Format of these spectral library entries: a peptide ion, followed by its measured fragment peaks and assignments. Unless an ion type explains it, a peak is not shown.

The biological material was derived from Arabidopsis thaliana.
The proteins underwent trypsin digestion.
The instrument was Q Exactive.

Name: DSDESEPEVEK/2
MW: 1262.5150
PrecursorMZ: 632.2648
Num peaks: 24
88.040 37 a1
102.056 28 immonium E
129.103 84 y1-H2O
130.086 20 y1-NH3
147.113 59 y1
175.071 65 a2
185.056 60 b2-H2O
199.071 8 int ES-H2O
201.124 51 int EV-CO
203.067 40 b2
217.082 24 int ES
227.103 51 int EP
229.118 17 int EV
245.076 37 int DE
258.146 23 y2-H2O
276.156 23 y2
300.082 35 b3-H2O
318.093 13 b3
326.170 30 int PEV
375.225 35 y3
455.212 15 int EPEV
601.321 100 y5
712.350 4 y6-H2O
817.394 38 y7
Assignment confidence: 99%

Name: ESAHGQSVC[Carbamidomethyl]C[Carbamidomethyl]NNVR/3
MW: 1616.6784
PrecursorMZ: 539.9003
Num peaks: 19
133.043 33 immonium C(cam)
158.093 6 y1-NH3
175.119 44 y1
274.189 9 y2
388.229 9 y3
397.183 4 a4
407.167 14 b4-H2O
425.179 4 b4
464.187 12 b5-H2O
502.273 37 y4
592.246 20 b6-H2O
610.254 12 b6
645.282 8 y5-NH3
662.303 69 y5
679.278 37 b7-H2O
697.288 27 b7
778.336 8 b8-H2O
805.315 5 y6-NH3
822.335 100 y6
Assignment confidence: 99%

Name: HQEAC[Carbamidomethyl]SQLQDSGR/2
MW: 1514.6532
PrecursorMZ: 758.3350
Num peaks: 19
110.072 100 immonium H
175.119 5 y1
248.114 4 b2-H2O
249.099 20 b2-NH3
258.109 1 int QE
266.126 29 b2
319.174 30 y3
329.145 2 int QEA
377.159 8 b3-H2O
395.167 4 b3
434.200 10 y4
562.256 2 y5
675.348 7 y6
890.442 9 y8
1050.465 12 y9
1121.502 19 y10
1250.542 34 y11
1361.574 9 y12-NH3
1378.604 16 y12
Assignment confidence: 99%